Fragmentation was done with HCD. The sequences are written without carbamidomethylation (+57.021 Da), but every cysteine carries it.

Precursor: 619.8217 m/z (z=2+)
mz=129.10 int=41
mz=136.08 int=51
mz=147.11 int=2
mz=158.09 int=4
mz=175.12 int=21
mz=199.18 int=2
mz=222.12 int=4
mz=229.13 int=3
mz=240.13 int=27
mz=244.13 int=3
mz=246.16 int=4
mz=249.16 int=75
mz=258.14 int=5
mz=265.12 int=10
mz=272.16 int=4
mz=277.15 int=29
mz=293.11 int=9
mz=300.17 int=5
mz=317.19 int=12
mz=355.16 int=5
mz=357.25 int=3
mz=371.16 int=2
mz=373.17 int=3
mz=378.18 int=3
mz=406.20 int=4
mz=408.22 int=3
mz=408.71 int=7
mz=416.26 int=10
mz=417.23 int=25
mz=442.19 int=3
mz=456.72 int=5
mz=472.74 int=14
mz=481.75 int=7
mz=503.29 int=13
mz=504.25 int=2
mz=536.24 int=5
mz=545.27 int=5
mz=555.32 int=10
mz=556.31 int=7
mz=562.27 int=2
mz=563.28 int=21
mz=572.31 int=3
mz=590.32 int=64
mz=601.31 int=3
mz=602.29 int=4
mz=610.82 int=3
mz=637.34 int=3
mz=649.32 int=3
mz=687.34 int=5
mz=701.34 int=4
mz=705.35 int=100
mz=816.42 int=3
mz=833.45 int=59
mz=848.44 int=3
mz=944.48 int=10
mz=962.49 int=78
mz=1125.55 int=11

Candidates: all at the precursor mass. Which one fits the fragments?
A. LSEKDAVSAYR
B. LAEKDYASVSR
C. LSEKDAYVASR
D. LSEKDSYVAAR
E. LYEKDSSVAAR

E
Match counts for b and y ions: 3 for A, 3 for B, 3 for C, 6 for D and 16 for E.

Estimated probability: 99%
Explained peaks: Y immonium 136.08; y1-NH3 158.09; y1 175.12; y2-NH3 229.13; int(EK-H2O) 240.13; int(KD) 244.13; y2 246.16; a2 249.16; int(EK) 258.14; int(YE-CO) 265.12; b2 277.15; int(YE) 293.11; y3-NH3 300.17; y3 317.19; int(EKD-H2O) 355.16; int(EKD) 373.17; b3 406.20; y8-H2O^2 408.22; y8-NH3^2 408.71; y4 416.26; y8^2 417.23; y9-H2O^2 472.74; y9^2 481.75; y5 503.29; y10^2 563.28; y6-H2O 572.31; y6 590.32; precursor-H2O^2 610.82; b5 649.32; y7-H2O 687.34; y7 705.35; y8-NH3 816.42; y8 833.45; y9-H2O 944.48; y9 962.49; y10 1125.55